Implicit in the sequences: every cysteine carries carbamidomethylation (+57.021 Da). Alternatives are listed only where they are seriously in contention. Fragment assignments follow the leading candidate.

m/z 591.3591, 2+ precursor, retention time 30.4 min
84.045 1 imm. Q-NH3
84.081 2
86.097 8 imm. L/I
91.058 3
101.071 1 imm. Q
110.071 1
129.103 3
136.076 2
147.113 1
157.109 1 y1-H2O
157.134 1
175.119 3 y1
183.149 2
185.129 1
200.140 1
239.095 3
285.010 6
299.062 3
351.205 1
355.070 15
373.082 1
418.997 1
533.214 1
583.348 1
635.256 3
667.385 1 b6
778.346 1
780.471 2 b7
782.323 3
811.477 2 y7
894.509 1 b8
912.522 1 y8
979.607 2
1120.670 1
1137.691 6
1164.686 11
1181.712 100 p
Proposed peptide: RLTPQAINIR
Est. probability: 0.90
Mods: none | Elemental formula: C51H92N18O14 | Theoretical neutral mass: 1180.7040 Da | Error: -0.3 ppm | Bonds covered: 6 of 9 | Taxon: Candida albicans | Observed mass: 1180.704 Da

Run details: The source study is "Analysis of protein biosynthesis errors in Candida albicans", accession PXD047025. The material is from Candida albicans. Glass-bead lysis, then 12% SDS-PAGE with 8 gel fractions per lane and in-gel tryptic digestion. C18 nanoLC with a 92 min gradient on a Q Exactive, DDA top-10 HCD. Reinjections used exclusion lists of the most abundant peptides. Experimental condition: strain: T0; genotype: wild type; material: cells; medium: YPD; time: exponential phase (OD 1.0-1.5). The enzyme used for digestion was trypsin. Tandem mass spectra were obtained on Q Exactive.